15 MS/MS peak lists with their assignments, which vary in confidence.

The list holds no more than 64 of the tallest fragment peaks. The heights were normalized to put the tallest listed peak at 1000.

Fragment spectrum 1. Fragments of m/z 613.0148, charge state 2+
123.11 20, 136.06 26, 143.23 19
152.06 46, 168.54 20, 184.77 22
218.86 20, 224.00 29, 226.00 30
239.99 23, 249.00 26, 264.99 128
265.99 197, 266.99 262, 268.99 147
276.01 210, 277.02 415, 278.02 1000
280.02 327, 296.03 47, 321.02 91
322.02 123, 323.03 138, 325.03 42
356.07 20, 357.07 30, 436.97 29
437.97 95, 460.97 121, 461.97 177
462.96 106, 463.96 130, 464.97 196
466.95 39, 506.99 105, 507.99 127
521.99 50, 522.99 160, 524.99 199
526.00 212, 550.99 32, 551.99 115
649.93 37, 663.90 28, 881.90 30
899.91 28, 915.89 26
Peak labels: no assignments
Best candidate: no confident match

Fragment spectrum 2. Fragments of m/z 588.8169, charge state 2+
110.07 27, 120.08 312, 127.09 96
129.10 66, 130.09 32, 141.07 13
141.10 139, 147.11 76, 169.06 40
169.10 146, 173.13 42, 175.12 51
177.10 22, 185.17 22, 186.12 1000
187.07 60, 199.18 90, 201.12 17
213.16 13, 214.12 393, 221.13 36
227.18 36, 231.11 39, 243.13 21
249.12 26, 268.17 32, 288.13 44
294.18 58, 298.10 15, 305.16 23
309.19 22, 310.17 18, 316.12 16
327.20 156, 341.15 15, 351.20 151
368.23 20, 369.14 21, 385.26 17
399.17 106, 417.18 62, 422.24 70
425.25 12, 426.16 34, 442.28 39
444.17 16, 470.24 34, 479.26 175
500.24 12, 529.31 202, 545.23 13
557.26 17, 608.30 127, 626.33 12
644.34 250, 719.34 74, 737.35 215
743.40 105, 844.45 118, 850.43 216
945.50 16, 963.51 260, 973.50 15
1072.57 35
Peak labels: no assignments
Best candidate: no confident match

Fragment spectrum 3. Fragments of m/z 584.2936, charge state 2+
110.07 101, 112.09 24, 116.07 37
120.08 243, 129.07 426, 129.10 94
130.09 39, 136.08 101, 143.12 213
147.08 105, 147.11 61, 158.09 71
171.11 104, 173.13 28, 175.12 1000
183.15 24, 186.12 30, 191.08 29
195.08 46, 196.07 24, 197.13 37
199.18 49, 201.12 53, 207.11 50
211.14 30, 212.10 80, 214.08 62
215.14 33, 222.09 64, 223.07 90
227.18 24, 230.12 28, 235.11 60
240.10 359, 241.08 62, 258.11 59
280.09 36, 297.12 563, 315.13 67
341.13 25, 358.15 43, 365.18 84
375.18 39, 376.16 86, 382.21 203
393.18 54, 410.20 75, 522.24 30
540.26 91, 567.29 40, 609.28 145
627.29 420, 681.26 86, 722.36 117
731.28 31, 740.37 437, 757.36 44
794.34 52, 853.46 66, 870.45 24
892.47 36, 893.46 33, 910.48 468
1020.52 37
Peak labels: no assignments
Best candidate: no reliable match

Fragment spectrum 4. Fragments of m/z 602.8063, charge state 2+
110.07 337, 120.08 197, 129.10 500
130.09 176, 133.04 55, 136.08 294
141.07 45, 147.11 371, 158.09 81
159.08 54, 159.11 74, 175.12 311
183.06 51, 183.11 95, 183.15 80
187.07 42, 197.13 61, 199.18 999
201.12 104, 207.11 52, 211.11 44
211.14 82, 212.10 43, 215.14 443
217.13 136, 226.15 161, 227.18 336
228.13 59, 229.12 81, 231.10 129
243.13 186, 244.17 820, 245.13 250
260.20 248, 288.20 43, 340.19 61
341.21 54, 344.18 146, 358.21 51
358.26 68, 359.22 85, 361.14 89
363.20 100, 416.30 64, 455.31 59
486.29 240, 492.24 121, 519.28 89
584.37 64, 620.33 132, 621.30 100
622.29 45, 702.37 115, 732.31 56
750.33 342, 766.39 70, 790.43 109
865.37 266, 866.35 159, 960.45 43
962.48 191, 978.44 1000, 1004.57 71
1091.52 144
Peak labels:
- y1+, 175.12
- y3+, 363.20
- y4+, 492.24
- y6+, 750.33
- y8+, 978.44
- y9+, 1091.52
- b2+, 227.18
- y1-NH3+, 158.09
- y6-H2O+, 732.31
- a2+, 199.18
Best candidate: IILDEEESTR (fairly confident)
Modifications: none
Intensity explained: 31%

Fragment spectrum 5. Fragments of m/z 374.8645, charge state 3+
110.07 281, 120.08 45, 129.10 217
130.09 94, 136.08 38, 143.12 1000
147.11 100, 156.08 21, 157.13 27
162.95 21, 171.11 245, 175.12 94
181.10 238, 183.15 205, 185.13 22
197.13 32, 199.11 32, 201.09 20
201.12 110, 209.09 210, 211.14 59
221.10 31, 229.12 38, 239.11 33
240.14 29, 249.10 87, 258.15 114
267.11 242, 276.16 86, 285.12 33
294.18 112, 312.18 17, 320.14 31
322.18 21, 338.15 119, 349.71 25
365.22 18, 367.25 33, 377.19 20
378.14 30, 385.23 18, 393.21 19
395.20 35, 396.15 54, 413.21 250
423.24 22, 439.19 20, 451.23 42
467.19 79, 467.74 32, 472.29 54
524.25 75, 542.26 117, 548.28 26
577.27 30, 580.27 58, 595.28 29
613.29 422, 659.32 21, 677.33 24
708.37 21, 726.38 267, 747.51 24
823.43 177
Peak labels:
- y1+, 147.11
- y2+, 276.16
- y3+, 413.21
- y4+, 542.26
- y5+, 613.29
- y6+, 726.38
- y7+, 823.43
- b2+, 171.11
- y1-H2O+, 129.10
- y1-NH3+, 130.09
- y2-H2O+, 258.15
- y3-H2O+, 395.20
- y4-H2O+, 524.25
- y5-H2O+, 595.28
- y6-H2O+, 708.37
- y8-H2O++, 467.74
- a2+, 143.12
- internal LA-CO, 157.13
- internal PL-CO, 183.15
- internal LA, 185.13
- internal AE, 201.09
- internal VE-CO, 201.12
- internal PL, 211.14
- internal VE, 229.12
- internal EH-CO, 239.11
- internal EH-H2O, 249.10
- internal EH, 267.11
- internal AEH-H2O, 320.14
- internal AEH, 338.15
- internal EHE-H2O, 378.14
- internal EHE, 396.15
- internal LAEH, 451.23
- internal AEHE, 467.19
- internal PLAEH, 548.28
- internal PLAEHE, 677.33
- immonium H, 110.07
Best candidate: AVEPLAEHEK (confident)
Modifications: none
Intensity explained: 78%

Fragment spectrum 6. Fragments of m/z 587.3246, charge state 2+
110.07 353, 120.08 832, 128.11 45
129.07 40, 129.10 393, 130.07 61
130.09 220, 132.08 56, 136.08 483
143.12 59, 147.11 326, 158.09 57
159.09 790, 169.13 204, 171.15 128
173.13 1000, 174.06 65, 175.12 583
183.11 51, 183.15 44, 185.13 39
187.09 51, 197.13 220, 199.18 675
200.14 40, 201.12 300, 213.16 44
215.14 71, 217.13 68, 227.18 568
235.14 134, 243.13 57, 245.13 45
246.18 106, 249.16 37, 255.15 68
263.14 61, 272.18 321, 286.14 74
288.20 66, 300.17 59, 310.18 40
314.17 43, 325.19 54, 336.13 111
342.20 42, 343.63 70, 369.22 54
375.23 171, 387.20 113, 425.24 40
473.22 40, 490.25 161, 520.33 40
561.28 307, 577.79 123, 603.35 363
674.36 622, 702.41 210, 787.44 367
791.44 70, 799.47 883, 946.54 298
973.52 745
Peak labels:
- y1+, 175.12
- y4+, 561.28
- y5+, 674.36
- y6+, 787.44
- y7+, 973.52
- b2+, 201.12
- b3+, 387.20
- y1-NH3+, 158.09
- y3-NH3+, 473.22
- b2-H2O+, 183.11
- a2+, 173.13
- immonium W, 159.09
Best candidate: TVWLLAWER (confident)
Modifications: none
Intensity explained: 36%

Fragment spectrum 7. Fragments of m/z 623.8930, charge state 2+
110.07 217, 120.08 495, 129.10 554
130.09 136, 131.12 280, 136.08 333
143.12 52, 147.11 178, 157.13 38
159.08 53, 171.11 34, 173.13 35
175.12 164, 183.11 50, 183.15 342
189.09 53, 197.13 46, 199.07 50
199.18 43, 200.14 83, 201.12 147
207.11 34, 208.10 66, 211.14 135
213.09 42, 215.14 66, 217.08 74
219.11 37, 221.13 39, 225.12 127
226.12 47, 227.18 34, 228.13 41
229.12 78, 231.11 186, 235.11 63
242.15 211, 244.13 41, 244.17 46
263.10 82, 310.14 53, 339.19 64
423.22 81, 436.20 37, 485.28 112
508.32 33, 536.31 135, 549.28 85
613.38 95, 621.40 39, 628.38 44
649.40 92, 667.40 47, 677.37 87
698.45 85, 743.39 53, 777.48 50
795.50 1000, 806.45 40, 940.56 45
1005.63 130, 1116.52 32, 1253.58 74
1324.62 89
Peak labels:
- y1+, 147.11
- y6+, 698.45
- y7+, 795.50
- y9+, 1005.63
- b2+, 242.15
- y1-H2O+, 129.10
- y1-NH3+, 130.09
- y7-H2O+, 777.48
- b2-NH3+, 225.12
- b6-H2O+, 628.38
- internal PPD, 310.14
- internal IPPD, 423.22
- internal PPDLL, 536.31
- internal PPDLLL, 649.40
Best candidate: LQPIPPDLLLK (leaning)

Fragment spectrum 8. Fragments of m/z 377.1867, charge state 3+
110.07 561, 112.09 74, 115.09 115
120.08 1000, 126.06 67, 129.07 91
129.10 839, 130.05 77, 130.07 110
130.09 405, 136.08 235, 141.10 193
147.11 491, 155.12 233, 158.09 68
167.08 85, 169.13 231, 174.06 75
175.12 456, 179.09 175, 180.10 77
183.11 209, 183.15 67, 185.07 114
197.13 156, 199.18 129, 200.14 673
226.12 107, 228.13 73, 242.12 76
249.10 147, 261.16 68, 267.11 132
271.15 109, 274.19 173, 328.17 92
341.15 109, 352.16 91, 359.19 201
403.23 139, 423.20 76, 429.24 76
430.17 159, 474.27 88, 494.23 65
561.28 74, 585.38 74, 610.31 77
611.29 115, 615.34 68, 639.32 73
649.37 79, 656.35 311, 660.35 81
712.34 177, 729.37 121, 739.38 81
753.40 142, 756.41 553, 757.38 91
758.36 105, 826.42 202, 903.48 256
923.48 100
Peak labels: no assignments
Best candidate: none found

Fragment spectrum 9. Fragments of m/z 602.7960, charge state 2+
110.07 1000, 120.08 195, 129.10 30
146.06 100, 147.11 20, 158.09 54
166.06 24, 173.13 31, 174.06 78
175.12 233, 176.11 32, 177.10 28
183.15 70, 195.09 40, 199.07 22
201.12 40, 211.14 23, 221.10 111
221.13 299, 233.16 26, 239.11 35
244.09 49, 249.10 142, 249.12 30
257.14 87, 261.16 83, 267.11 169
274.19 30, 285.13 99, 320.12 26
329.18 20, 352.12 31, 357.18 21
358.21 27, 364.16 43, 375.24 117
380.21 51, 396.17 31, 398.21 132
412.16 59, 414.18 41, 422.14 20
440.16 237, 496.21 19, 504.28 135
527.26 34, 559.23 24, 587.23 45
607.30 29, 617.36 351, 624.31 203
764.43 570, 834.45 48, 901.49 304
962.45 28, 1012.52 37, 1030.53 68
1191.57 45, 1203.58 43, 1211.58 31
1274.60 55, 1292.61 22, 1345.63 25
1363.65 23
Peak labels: no assignments
Best candidate: no confident match

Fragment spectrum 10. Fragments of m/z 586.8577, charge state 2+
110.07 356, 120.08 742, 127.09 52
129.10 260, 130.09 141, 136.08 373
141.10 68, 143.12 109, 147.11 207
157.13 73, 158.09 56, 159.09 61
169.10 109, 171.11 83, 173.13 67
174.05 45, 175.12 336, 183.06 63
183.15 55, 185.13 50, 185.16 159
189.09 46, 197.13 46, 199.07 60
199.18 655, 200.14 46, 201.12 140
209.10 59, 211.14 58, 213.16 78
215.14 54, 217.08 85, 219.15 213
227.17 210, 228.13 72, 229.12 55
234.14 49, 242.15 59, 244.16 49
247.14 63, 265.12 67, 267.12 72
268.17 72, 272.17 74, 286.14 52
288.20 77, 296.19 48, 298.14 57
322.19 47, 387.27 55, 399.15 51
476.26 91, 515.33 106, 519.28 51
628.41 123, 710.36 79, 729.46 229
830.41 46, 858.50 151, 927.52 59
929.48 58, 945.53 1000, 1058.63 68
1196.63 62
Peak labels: no assignments
Best candidate: unidentified

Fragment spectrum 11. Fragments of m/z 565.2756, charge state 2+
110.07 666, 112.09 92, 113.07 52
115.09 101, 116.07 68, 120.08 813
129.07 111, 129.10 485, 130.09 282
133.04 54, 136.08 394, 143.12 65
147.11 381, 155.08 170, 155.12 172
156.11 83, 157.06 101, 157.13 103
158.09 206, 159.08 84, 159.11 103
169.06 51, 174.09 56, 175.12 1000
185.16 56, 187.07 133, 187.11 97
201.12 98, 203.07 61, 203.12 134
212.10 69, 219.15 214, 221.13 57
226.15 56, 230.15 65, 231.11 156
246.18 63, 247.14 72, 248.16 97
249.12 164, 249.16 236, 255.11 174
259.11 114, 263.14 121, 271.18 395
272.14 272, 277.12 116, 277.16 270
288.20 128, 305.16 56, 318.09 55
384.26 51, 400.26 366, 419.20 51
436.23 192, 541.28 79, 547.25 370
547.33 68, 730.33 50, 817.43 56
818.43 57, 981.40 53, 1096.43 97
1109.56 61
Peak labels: no assignments
Best candidate: no reliable match

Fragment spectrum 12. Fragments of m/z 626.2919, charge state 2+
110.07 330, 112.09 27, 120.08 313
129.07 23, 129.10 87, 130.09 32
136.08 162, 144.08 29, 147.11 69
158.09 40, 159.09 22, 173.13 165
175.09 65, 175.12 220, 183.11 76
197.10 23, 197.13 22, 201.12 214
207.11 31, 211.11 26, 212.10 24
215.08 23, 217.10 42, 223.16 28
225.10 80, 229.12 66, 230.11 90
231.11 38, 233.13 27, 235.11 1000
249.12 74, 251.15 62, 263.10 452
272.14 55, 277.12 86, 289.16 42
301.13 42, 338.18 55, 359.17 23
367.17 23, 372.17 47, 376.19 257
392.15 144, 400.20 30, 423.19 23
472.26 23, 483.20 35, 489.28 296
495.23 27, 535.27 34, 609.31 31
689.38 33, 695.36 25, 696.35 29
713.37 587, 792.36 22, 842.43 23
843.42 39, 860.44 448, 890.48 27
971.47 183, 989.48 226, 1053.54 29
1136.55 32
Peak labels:
- y1+, 175.12
- y2+, 289.16
- y3+, 376.19
- y4+, 489.28
- y6+, 713.37
- y7+, 860.44
- y8+, 989.48
- y9+, 1136.55
- b2+, 263.10
- b3+, 392.15
- y1-NH3+, 158.09
- y2-NH3+, 272.14
- y3-NH3+, 359.17
- y4-NH3+, 472.26
- y5-NH3+, 609.31
- y6-H2O+, 695.36
- y6-NH3+, 696.35
- y7-H2O+, 842.43
- y7-NH3+, 843.42
- y8-H2O+, 971.47
- a2+, 235.11
- internal LS-CO, 173.13
- internal LS-H2O, 183.11
- internal SH-CO, 197.10
- internal LS, 201.12
- internal HL-CO, 223.16
- internal SH, 225.10
- internal FE-CO, 249.12
- internal HL, 251.15
- internal FE, 277.12
- internal SHL, 338.18
- internal FSH, 372.17
- immonium H, 110.07
- immonium R-NH3, 112.09
- immonium F, 120.08
Best candidate: DFEFSHLSNR (confident)
Modifications: none
Intensity explained: 83%

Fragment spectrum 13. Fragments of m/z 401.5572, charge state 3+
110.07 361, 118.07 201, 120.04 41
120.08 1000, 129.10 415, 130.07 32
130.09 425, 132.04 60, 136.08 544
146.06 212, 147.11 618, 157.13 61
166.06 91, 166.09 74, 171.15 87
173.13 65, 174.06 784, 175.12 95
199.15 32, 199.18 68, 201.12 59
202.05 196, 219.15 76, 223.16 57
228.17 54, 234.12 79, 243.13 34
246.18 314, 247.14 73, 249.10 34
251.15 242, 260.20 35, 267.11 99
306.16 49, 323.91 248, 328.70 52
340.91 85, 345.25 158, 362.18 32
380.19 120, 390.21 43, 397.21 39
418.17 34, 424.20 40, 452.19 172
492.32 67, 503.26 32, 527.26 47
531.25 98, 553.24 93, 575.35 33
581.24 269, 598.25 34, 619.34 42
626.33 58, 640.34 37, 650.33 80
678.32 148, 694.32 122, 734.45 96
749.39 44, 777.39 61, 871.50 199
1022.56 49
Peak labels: no assignments
Best candidate: not identified

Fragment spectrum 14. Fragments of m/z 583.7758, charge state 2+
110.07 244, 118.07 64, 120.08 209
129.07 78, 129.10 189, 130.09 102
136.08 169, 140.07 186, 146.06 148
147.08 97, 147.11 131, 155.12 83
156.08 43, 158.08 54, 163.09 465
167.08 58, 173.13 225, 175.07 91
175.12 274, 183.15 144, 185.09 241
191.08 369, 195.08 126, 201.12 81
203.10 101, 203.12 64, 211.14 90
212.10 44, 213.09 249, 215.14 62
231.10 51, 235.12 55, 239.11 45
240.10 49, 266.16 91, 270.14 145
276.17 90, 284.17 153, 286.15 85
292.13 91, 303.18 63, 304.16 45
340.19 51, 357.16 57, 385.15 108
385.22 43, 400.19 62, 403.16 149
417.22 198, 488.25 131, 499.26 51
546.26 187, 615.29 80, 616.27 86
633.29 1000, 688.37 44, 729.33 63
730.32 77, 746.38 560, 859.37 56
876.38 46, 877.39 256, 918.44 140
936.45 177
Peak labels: no assignments
Best candidate: unknown

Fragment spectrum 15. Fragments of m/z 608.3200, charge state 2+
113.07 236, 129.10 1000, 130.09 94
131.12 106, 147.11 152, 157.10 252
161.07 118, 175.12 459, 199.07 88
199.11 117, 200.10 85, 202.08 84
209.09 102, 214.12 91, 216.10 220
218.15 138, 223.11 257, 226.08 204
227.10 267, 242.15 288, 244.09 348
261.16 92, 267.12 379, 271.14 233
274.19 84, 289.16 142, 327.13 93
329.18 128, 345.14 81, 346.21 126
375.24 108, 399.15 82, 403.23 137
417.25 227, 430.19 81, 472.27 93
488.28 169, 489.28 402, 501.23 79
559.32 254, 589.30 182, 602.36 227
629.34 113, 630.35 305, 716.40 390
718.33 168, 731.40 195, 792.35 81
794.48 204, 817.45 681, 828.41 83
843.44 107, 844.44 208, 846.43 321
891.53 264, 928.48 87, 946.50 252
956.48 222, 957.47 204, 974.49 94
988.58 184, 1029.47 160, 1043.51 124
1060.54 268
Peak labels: no assignments
Best candidate: unassigned

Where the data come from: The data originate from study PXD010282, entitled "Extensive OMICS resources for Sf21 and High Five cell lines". The study's record names Spodoptera frugiperda and Trichoplusia ni. Proteins were digested with trypsin. Peaks come from MaxQuant's processed lists, in which most multiply charged fragments are given as 1+.